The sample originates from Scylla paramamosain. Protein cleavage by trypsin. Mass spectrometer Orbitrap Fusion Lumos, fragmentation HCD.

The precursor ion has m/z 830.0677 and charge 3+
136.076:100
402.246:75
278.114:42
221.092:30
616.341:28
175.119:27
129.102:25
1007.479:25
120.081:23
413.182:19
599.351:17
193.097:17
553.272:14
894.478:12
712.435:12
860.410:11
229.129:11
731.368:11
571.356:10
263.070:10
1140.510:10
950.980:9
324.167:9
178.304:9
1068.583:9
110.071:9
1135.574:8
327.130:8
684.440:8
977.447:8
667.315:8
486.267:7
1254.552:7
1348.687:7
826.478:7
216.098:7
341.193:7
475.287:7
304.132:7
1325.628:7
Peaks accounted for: y1 = 175.119 | y4 = 402.246 | y6 = 616.341 | y7 = 731.368 | y8 = 860.410 | y9 = 1007.479 | y10 = 1135.574 | y12 = 1348.687 | y17 2+ = 950.980 | b2 = 221.092 | b3 = 278.114 | b10 = 1140.510 | b11 = 1254.552 | y2-NH3 = 229.129 | a2 = 193.097 | int(PDN) = 327.130 | int(PSR) = 341.193 | int(PSRPD) = 553.272 | int(PSRPDN) = 667.315 | imm F = 120.081 | imm Y = 136.076
Peptide: YGGYFPSRPDNVKFEDVDGVAR [0.99]
PTMs: none; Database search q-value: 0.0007; Source protein: Tyrosinase copper-binding domain-containing protein (O3P69_015363, A0AAW0T582); Taxon: Scylla paramamosain; Stretches of unproven order: Y1-G2, Y4-F5, P6-D10, V17-D18, G19-A21
Probably co-isolated: RDITIINQNIM[Oxidation]NNSEQISQIK (3+), giving y4 = 475.287 | b4 = 486.267 | b5 = 599.351 | b6 = 712.435 | b7 = 826.478 | b9 = 1068.583